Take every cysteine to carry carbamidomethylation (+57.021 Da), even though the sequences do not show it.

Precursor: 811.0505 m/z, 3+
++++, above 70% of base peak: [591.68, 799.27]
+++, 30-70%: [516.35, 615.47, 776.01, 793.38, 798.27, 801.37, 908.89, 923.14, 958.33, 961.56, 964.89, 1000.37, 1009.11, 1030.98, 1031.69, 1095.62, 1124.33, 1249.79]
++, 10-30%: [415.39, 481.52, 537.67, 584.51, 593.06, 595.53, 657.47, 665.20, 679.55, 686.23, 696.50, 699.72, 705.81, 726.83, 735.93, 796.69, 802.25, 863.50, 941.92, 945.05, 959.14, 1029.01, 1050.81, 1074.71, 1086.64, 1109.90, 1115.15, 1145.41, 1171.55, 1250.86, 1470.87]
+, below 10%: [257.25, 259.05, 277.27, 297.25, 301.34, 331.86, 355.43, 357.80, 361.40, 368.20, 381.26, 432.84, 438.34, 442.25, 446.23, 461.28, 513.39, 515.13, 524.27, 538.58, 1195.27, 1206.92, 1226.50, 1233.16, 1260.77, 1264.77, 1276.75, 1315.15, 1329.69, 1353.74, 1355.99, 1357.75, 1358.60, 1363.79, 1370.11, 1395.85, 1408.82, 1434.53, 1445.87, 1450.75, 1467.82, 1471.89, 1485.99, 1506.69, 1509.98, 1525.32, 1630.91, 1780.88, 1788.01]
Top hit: AAVEGDEAK(+8.01)EYWLCWVTTER(+10.01) (prob. 0.99)
PTMs: a heavy SILAC label on K9 and a heavy SILAC label on R20
Calculated monoisotopic mass: 2430.1281 Da
Mass error: +0.7 ppm
Bonds covered: 12 of 19
Source protein: Uncharacterized protein (NWMN_0576, A0A0H3K7A0)
Position in protein: 74-93
Organism: Staphylococcus aureus
Measured neutral mass: 2430.130 Da
Peak identities: 297.25 (y2-NH3) | 415.39 (y3) | 481.52 (y7^2+) | 516.35 (y4) | 615.47 (y5) | 679.55 (b12^2+) | 726.83 (b13-H2O^2+) | 735.93 (b13^2+) | 801.37 (y6) | 802.25 (y6 isotope) | 908.89 (b15^2+) | 945.05 (y14^2+) | 958.33 (b16^2+) | 961.56 (y7) | 1009.11 (b17^2+) | 1030.98 (y16^2+) | 1050.81 (b18-H2O^2+) | 1074.71 (y8) | 1086.64 (y17-H2O^2+) | 1095.62 (y17^2+) | 1115.15 (b19-H2O^2+) | 1124.33 (b19^2+) | 1145.41 (y18^2+) | 1171.55 (b11) | 1260.77 (y9) | 1357.75 (b12) | 1358.60 (b12 isotope) | 1470.87 (b13) | 1471.89 (b13 isotope) | 1630.91 (b14)

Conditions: Source organism: Staphylococcus aureus subsp. aureus str. Newman. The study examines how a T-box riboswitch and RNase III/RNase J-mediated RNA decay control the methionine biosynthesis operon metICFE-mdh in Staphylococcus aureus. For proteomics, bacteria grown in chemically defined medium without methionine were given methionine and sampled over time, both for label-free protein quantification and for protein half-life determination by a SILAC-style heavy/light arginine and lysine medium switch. Recorded for this sample: strain: Newman; material: cells; medium: chemically defined medium without methionine; treatment: methionine addition after methionine deprivation; dose: 10 mM methionine. Digest: trypsin. Low-resolution MS/MS; allow 0.5 m/z on fragment masses.